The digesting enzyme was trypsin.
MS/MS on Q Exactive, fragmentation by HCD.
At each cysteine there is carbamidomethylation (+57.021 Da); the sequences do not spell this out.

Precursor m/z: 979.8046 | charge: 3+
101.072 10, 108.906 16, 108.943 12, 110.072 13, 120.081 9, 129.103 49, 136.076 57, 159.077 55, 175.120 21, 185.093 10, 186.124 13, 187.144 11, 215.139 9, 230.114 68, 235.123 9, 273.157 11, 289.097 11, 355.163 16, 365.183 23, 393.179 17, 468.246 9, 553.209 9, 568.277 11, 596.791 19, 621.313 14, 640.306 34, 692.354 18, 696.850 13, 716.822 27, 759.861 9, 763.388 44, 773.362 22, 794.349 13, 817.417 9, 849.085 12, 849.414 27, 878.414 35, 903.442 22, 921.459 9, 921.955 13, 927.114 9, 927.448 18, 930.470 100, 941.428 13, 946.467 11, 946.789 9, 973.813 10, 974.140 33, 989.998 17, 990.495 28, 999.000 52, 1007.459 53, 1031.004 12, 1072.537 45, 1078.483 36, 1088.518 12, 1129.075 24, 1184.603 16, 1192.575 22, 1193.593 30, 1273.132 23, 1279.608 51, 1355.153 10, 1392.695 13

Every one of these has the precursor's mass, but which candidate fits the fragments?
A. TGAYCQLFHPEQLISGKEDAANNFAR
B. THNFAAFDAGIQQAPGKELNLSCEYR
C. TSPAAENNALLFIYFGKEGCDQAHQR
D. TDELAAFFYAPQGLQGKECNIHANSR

TGAYCQLFHPEQLISGKEDAANNFAR (A).

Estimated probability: 99%
Peak labels: 930.470 is y17 2+, 230.114 is b3, 136.076 is immonium Y, 159.077 is b2, 1007.459 is y9, 999.000 is y18 2+, 1279.608 is y12, 1072.537 is y19 2+, 763.388 is y7, 1078.483 is b9, 878.414 is y8, 640.306 is y12 2+, 974.140 is prec-NH3 3+, 990.495 is y18-NH3 2+, 716.822 is b12 2+, 1129.075 is y20 2+, 1273.132 is y22 2+, 365.183 is a4, 903.442 is y23 3+, 1192.575 is y11, 773.362 is b13 2+, 175.120 is y1, 596.791 is y11 2+, 692.354 is y6, 927.448 is y24 3+ iso1, 393.179 is b4, 989.998 is y18-H2O 2+, 355.163 is int(PEQ), 1184.603 is y21-NH3 2+, 621.313 is y5, 794.349 is b7, 696.850 is y13 2+, 1392.695 is y13, 941.428 is b8, 921.955 is y17-NH3 2+, 110.072 is immonium H, 186.124 is int(GK), 289.097 is int(CQ), 568.277 is y10 2+, 273.157 is int(SGK), 973.813 is prec-H2O 3+, 101.072 is immonium Q, 120.081 is immonium F, 468.246 is int(PEQL), 817.417 is y15 2+, 921.459 is y17-H2O 2+, 927.114 is y24 3+, 553.209 is b5